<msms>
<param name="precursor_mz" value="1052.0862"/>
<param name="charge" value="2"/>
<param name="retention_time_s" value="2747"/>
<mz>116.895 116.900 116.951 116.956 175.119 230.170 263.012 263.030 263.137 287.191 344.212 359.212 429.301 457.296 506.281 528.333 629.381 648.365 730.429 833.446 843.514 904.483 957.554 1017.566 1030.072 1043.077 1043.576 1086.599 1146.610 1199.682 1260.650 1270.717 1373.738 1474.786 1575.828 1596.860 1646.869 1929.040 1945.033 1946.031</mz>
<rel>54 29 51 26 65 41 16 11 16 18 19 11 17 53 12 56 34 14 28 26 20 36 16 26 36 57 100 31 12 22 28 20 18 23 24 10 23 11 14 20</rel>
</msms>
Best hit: (tmt)-GGLATTLNEIAGQSSTVVR - 99%
PTMs: a TMT 6/10/11-plex tag on the N-terminus
Theoretical neutral mass: 2102.1534 Da
Share of listed intensity explained: 73%
Cleavages seen: 13 of 18
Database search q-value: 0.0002
Protein: Hydrogenase expression/formation protein HypE (hypE, A0ABX6NI24)
Position in protein: 223-241
Organism: Oceanidesulfovibrio marinus
Precursor neutral mass: 2102.158 Da
Fragment annotation:
  175.119 y1
  230.170 intact tag
  287.191 b1
  344.212 b2
  429.301 a3
  457.296 b3
  528.333 b4
  629.381 b5
  648.365 y6
  730.429 b6
  833.446 y8
  843.514 b7
  904.483 y9
  957.554 b8
  1017.566 y10
  1043.077 p-H2O++
  1043.576 p-NH3++
  1086.599 b9
  1146.610 y11
  1199.682 b10
  1260.650 y12
  1270.717 b11
  1373.738 y13
  1474.786 y14
  1575.828 y15
  1646.869 y16
  1929.040 b18

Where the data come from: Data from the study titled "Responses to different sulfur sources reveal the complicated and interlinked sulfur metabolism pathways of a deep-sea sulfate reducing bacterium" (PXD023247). organism=Oceanidesulfovibrio marinus. The protease used was trypsin. Spectra were acquired by HCD fragmentation; the instrument was Q Exactive Plus.